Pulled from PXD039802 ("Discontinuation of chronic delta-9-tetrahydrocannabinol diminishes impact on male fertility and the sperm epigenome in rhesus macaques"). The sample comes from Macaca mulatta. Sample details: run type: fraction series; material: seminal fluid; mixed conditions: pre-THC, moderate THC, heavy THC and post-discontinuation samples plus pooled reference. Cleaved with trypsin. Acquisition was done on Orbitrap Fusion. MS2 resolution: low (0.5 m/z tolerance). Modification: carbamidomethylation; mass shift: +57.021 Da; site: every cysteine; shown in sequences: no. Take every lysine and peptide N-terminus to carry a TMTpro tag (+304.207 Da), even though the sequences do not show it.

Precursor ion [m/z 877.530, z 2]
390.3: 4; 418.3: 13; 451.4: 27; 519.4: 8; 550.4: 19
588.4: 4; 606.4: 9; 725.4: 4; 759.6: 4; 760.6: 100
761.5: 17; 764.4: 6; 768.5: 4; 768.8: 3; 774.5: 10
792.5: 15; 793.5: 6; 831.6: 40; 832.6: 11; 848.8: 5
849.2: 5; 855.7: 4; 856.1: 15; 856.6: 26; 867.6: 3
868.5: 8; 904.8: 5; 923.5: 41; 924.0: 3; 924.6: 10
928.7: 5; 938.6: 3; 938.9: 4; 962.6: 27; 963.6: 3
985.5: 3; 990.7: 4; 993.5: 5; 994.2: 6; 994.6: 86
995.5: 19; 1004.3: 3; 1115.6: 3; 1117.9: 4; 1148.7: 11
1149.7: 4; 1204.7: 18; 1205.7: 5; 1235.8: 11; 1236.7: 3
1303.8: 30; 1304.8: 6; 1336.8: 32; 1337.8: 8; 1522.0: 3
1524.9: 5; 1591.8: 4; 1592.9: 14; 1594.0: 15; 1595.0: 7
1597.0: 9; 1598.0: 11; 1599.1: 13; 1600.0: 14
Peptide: ITSWMAPIVK
Confidence in the match: 0.99
Alternatives: nothing close
Modified residues: only the fixed ones
Monoisotopic mass: 1753.0457 Da
Explained intensity: 73%
Backbone bonds with an ion: 8 of 9
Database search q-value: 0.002
Taxon: Macaca mulatta
Observed mass: 1753.045 Da
Peak annotations:
451.4 → y1
550.4 → y2
760.6 → y4
831.6 → y5
962.6 → y6
1148.7 → y7
1235.8 → y8
1336.8 → y9
418.3 → b1
519.4 → b2
606.4 → b3
792.5 → b4
923.5 → b5
994.6 → b6
1204.7 → b8
1303.8 → b9
588.4 → b3-H2O
774.5 → b4-H2O
390.3 → a1
764.4 → a4
868.5 → precursor-H2O²⁺
761.5 → y4 13C
793.5 → b4 13C
832.6 → y5 13C
963.6 → y6 13C
995.5 → b6 13C
1149.7 → y7 13C
1205.7 → b8 13C
1236.7 → y8 13C
1304.8 → b9 13C
1337.8 → y9 13C